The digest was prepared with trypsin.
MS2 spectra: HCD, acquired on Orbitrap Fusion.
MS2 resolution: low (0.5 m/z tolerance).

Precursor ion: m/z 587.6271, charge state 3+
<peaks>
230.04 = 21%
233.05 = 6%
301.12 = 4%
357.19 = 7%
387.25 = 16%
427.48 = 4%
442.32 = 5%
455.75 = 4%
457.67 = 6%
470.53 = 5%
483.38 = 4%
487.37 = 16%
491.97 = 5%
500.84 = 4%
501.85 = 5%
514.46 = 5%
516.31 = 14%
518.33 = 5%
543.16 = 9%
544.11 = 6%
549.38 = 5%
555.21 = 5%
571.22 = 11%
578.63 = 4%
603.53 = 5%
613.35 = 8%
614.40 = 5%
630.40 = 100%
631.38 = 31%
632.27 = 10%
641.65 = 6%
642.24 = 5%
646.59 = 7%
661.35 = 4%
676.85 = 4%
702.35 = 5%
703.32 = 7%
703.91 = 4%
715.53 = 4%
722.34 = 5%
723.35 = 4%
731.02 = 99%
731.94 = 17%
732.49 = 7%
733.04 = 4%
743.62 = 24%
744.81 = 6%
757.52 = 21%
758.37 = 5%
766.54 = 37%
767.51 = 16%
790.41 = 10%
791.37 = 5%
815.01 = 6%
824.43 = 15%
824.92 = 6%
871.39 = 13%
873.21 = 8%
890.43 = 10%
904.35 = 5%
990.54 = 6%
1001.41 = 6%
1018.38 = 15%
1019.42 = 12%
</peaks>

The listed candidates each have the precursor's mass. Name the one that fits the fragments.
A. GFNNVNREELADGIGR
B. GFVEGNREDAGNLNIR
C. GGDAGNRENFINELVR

Chosen: C (GGDAGNRENFINELVR). Matched b and y ions: 2 for A, 3 for B and 13 for C.

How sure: 0.99
Identified fragments: [(230.04, "b3"), (301.12, "b4"), (387.25, "y3"), (516.31, "y4"), (613.35, "y5-NH3"), (630.40, "y5"), (631.38, "y5 M+1"), (702.35, "y11^2+"), (731.02, "y12^2+"), (757.52, "y13-H2O^2+"), (766.54, "y13^2+"), (871.39, "b9"), (890.43, "y7"), (1001.41, "b10-NH3"), (1018.38, "b10")]